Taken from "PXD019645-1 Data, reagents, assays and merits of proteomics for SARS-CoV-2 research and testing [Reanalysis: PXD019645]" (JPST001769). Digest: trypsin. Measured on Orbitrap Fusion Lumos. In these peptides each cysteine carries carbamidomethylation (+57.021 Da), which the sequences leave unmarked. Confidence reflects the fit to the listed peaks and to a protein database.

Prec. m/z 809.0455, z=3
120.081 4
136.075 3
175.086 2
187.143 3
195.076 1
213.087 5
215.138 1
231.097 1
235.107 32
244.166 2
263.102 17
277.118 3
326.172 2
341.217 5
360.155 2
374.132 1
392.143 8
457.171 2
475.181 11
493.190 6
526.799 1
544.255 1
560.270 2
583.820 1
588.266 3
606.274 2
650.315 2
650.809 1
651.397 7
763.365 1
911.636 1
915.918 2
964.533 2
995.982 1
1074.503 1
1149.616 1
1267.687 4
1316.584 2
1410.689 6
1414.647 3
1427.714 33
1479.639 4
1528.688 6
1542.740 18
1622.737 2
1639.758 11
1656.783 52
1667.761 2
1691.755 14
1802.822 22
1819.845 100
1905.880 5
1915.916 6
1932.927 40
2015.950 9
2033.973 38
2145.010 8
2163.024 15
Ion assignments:
immonium F 120.081
immonium Y 136.075
TL-CO internal 187.143
ET-H2O internal 213.087
TL internal 215.138
ET internal 231.097
a_2 235.107
y_2 244.166
b_2 263.102
FE internal 277.118
y_3 341.217
b_3-H2O 374.132
b_3 392.143
b_4-H2O 475.181
b_4 493.190
y_10(2+) 526.799
y_11(2+) 583.820
b_5-H2O 588.266
b_5 606.274
y_6 651.397
y_14-NH3(2+) 763.365
y_9-NH3 964.533
y_11-NH3 1149.616
y_12 1267.687
y_13-NH3 1410.689
y_13 1427.714
y_14 1542.740
y_15-NH3 1639.758
y_15 1656.783
y_16-NH3 1802.822
y_16 1819.845
y_17-NH3 1915.916
y_17 1932.927
y_18-H2O 2015.950
y_18 2033.973
y_19-H2O 2145.010
y_19 2163.024
Best hit: DFETLYNDCTNASSRPGRPPK
Reliability: 99%
Modifications: only the fixed ones
Formula: C102H157N31O36S
Error: +0.8 ppm
Backbone bonds with an ion: 13 of 20
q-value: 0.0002